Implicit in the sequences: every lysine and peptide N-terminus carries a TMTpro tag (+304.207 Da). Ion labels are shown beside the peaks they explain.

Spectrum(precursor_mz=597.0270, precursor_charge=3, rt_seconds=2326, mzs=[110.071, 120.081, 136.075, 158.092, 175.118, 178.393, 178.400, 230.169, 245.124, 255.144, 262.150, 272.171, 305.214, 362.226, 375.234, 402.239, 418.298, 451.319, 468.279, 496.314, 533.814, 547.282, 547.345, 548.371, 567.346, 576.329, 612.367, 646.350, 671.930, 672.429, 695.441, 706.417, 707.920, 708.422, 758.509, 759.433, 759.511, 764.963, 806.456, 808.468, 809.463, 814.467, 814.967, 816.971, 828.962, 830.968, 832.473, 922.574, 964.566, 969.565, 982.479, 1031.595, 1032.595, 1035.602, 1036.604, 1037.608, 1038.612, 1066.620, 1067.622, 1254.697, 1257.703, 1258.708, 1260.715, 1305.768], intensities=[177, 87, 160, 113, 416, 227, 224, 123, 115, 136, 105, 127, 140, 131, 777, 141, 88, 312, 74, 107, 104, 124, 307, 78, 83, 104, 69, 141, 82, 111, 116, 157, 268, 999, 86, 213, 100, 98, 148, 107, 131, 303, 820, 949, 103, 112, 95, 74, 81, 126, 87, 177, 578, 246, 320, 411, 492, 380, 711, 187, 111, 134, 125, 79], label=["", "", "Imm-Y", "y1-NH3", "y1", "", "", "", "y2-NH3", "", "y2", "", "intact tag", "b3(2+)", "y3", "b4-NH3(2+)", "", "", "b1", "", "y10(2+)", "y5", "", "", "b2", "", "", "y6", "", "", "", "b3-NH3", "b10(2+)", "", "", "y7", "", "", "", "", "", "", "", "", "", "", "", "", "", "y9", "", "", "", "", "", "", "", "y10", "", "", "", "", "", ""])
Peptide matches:
1. YVRPPIIVGDLSR - 99%
Formula: C76[13C]7H138N20[15N]2O21; Mass error: +0.5 ppm; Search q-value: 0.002; Protein: 5-methyltetrahydropteroyltriglutamate--homocysteine methyltransferase (MET6, P05694); Taxon: Saccharomyces cerevisiae; Precursor neutral mass: 1788.059 Da; Residues the ladder does not order: P5-I6, G9-D10

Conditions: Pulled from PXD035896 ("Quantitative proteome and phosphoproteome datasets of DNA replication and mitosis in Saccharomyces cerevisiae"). Organism of origin: Saccharomyces cerevisiae. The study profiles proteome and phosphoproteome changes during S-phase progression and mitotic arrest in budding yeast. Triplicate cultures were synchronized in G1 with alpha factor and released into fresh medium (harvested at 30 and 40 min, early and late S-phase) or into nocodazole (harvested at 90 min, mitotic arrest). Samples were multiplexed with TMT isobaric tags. Sample details: strain: W303; material: cells; genotype: wild type; medium: YEPD (yeast extract, peptone, glucose); method: TMT isobaric labelling. For digestion, trypsin was used. Fragmentation mode: HCD.